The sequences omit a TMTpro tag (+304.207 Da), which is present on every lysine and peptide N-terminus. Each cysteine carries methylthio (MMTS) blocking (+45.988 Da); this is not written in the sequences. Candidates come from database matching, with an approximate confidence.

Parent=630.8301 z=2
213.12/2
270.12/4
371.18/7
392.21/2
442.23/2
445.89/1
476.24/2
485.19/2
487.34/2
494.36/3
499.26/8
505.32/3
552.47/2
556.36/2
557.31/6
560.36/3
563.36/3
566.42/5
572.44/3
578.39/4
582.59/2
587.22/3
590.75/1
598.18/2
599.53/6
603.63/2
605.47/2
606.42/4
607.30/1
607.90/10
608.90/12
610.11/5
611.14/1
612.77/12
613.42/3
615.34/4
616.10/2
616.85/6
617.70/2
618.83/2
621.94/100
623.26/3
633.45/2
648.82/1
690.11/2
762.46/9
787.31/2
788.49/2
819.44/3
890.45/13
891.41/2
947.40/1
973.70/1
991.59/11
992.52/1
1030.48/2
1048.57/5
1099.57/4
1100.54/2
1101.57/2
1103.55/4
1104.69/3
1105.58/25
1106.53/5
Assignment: SLQEGATGGH
Confidence in the match: high, 99%
Could also be: n/a
Chemical formula: C46[13C]7H86N14[15N]2O19
Monoisotopic mass: 1259.6431 Da
Precursor mass error: +2.0 ppm
Explained intensity: 59%
Species: Homo sapiens
Observed mass: 1259.646 Da
Termini: one end was not made by the enzyme
Peak identities:
213.12,y2
270.12,y3
371.18,y4
499.26,y6
392.21,b1
505.32,b2
633.45,b3
762.46,b4
819.44,b5
890.45,b6
991.59,b7
1048.57,b8
1105.58,b9
487.34,b2-H2O
615.34,b3-H2O
605.47,a3
621.94,precursor-H2O++
891.41,b6 isotope
992.52,b7 isotope
1106.53,b9 isotope

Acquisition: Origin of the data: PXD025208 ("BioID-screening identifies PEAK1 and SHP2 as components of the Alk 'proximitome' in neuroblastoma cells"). Sample species: Homo sapiens. Recorded for this sample: strain: neuroblastoma cell line expressing inducible ALK-BirA*; material: cells; extract: streptavidin pull-down of biotinylated proteins. The proteins were cleaved with trypsin. Acquisition details: instrument Orbitrap Fusion Lumos, fragmentation CID. MS2 resolution: low (0.5 m/z tolerance).